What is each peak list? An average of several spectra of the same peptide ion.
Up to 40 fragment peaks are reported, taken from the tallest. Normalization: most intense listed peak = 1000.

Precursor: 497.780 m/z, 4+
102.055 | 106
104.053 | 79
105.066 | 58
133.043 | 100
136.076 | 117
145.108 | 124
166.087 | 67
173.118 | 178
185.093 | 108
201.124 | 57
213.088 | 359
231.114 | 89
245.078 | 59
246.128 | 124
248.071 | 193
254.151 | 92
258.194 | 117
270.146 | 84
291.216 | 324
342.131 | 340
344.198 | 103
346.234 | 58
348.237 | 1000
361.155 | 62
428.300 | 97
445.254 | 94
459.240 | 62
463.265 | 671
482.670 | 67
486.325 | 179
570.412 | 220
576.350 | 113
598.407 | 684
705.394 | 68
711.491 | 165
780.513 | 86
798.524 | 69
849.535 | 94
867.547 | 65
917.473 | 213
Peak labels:
  291.216 y1 +K(+144.10)
  348.237 y2 +G
  463.265 y3 +D
  576.350 y4 +L
  705.394 y5 +E
  917.473 y7 +PD
  459.240 y7(2+)
  258.194 b1 +(+144.10)-I
  428.300 b3 +LG
  598.407 b5 +GI
  711.491 b6 +L
  798.524 b7 +S
  445.254 y3-H2O
  344.198 y5-H2O(2+)
  780.513 b7-H2O
  570.412 a5
  185.093 internal PD-CO
  201.124 internal LS
  213.088 internal PD
  245.078 internal DE
  248.071 internal SC(+57.02)
  342.131 internal PDE
  361.155 internal LSC(+57.02)
  102.055 E immonium
  133.043 C(cam) immonium
  145.108 intact tag
Best candidate: (+144.10)-ILGGILSC(+57.02)IPDELDGK(+144.10)
Estimated probability: 0.99
Formula: C82[13C]6H150N20[15N]2O27S; Intensity explained: 81%; Bond coverage: 11 of 15

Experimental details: Derived from Plasmodium falciparum. The peptide ions were fragmented by HCD.